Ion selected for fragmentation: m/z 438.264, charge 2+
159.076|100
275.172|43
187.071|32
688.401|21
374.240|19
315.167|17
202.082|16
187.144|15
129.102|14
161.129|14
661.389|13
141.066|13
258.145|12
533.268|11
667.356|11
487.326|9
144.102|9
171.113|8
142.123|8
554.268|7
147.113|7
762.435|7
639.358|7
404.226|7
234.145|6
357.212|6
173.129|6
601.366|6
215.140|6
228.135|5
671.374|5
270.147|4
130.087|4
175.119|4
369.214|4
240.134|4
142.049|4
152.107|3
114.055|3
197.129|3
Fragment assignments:
y1 147.113
y3 374.240
y4 487.326
y6 661.389
y7 762.435
b2 215.140
y1-H2O 129.102
y1-NH3 130.087
y3-NH3 357.212
b2-H2O 197.129
a2 187.144
Best candidate: LTSSLQVK, probability 98%
Modifications: none
Formula: C38H70N10O13
Monoisotopic mass: 874.5124 Da
Share of listed intensity explained: 21%
Bonds covered: 5 of 7
From protein: Flagellar motor switch protein FliG (fliG, P23448)
Position in protein: 102-109
Organism: Bacillus subtilis
Measured neutral mass: 874.513 Da

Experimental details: Sample organism: Bacillus subtilis subsp. subtilis str. 168. Experimental condition: strain: 168. For digestion, trypsin was used. Analysis was carried out on Q Exactive.